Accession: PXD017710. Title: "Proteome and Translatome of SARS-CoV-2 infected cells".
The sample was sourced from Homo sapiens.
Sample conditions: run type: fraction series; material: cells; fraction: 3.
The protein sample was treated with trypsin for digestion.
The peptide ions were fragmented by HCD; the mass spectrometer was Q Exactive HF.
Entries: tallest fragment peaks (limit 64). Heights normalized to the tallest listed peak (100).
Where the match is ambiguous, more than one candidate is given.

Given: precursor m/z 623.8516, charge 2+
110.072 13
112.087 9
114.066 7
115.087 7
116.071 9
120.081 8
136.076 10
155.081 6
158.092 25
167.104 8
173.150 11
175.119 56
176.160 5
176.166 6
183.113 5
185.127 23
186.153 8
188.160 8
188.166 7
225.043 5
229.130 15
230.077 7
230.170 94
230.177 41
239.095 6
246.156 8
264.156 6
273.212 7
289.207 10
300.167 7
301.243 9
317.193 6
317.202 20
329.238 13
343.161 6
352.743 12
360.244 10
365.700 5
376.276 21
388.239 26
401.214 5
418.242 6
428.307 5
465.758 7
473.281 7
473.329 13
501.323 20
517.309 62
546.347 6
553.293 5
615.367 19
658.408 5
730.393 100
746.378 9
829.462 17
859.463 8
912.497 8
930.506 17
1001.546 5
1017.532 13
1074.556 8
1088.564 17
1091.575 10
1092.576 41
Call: (+229.16)-SALNDVTAAR
Certainty: 0.99
PTMs: a TMT 6/10/11-plex tag on the N-terminus
Molecular formula: C49[13C]4H92N15[15N]O18
Monoisotopic mass: 1245.6880 Da
Mass error: +0.5 ppm
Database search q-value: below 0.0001
Source protein: Tetratricopeptide repeat protein 4 (TTC4, O95801)
Taxon: Homo sapiens
Neutral mass: 1245.689 Da
Ion assignments: 112.09 (imm. R-NH3); 158.09 (y1-NH3); 175.12 (y1); 185.13 (internal-AL); 229.13 (y2-NH3); 230.08 (internal-ND); 230.17 (intact tag); 246.16 (y2); 289.21 (a1); 300.17 (y3-NH3); 317.19 (y3); 317.20 (b1); 343.16 (internal-LND); 360.24 (a2); 388.24 (b2); 401.21 (y4-NH3); 418.24 (y4); 465.76 (y9^2); 473.33 (a3); 501.32 (b3); 517.31 (y5); 615.37 (b4); 730.39 (b5); 746.38 (y7); 829.46 (b6); 859.46 (y8); 912.50 (b7-H2O); 930.51 (b7); 1001.55 (b8)